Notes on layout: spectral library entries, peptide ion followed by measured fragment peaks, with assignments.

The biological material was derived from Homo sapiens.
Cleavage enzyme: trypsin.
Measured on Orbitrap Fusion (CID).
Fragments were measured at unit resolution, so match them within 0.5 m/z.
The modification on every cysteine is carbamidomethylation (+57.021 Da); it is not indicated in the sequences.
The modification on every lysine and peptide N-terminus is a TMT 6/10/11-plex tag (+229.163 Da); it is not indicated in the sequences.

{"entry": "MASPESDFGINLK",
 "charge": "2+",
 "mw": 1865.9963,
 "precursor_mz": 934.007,
 "peaks": [[361.25, 23, "b1"], [376.32, 26, "y1"], [432.30, 36, "b2"], [489.40, 12, "y2"], [491.36, 14, "a3"], [519.27, 50, "b3"], [520.07, 8], [603.37, 41, "y3"], [745.43, 34, "b5"], [746.55, 10, "b5 M+1"], [773.61, 33, "y5"], [774.77, 10, "y5 M+1"], [831.32, 11], [832.41, 14, "b6"], [833.37, 8, "b6 M+1"], [902.51, 12], [903.51, 16], [911.09, 15], [913.68, 23], [916.24, 16], [917.28, 11], [919.26, 9], [920.68, 89, "y6"], [921.62, 30, "y6 M+1"], [922.88, 9], [925.19, 33, "p-H2O++"], [947.52, 75, "b7"], [948.56, 18, "b7 M+1"], [988.81, 30], [999.64, 14], [1000.33, 15], [1007.18, 8], [1010.46, 10], [1031.29, 9], [1035.69, 18, "y7"], [1040.06, 10], [1045.38, 8], [1061.97, 8], [1072.23, 7], [1094.41, 21], [1106.88, 10], [1122.70, 36, "y8"], [1123.74, 10, "y8 M+1"], [1147.80, 17], [1151.53, 11, "b9"], [1259.66, 13], [1264.73, 27, "b10"], [1265.64, 8, "b10 M+1"], [1316.72, 8], [1348.80, 100, "y10"], [1349.75, 34, "y10 M+1"], [1378.72, 20, "b11"], [1379.69, 10, "b11 M+1"], [1435.87, 33, "y11"], [1436.83, 17, "y11 M+1"], [1491.77, 13, "b12"], [1506.94, 29, "y12"], [1507.90, 12, "y12 M+1"], [1637.87, 11], [1708.89, 13], [1709.89, 25], [1711.00, 16], [1712.01, 10], [1712.99, 13]]}
Chance of being right: 0.99

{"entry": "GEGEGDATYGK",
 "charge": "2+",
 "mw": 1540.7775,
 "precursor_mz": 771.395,
 "peaks": [[230.17, 12], [287.20, 8, "b1"], [376.34, 18, "y1"], [388.33, 16, "a2"], [416.31, 36, "b2"], [433.35, 41, "y2"], [434.29, 8, "y2 M+1"], [473.27, 11, "b3"], [574.34, 19, "a4"], [596.42, 46, "y3"], [597.42, 11, "y3 M+1"], [602.34, 56, "b4"], [603.37, 10, "b4 M+1"], [612.41, 8], [659.39, 17, "b5"], [660.35, 5, "b5 M+1"], [676.36, 8], [677.41, 13], [692.66, 5], [693.46, 17], [697.43, 25, "y4"], [698.41, 6, "y4 M+1"], [702.38, 22], [718.06, 6], [724.47, 10], [727.42, 8], [738.74, 5], [739.59, 18], [740.69, 6], [744.48, 22], [748.49, 5], [749.55, 25], [750.47, 30, "y5-H2O"], [751.51, 8], [753.60, 25], [756.43, 6, "b6-H2O"], [762.54, 44, "p-H2O++"], [774.37, 20, "b6"], [775.34, 11, "b6 M+1"], [845.44, 17, "b7"], [846.39, 5, "b7 M+1"], [865.45, 6, "y6-H2O"], [883.58, 7, "y6"], [928.47, 6, "b8-H2O"], [940.49, 49, "y7"], [941.49, 19, "y7 M+1"], [946.44, 17, "b8"], [947.45, 7, "b8 M+1"], [1069.54, 7, "y8"], [1091.50, 5, "b9-H2O"], [1109.52, 15, "b9"], [1110.51, 5, "b9 M+1"], [1126.60, 37, "y9"], [1127.55, 14, "y9 M+1"], [1166.55, 9, "b10"], [1184.51, 11], [1255.61, 5, "y10"], [1312.63, 17], [1313.59, 9], [1367.70, 14], [1368.67, 8], [1384.73, 42], [1385.69, 100], [1386.72, 47]]}
Chance of being right: 0.99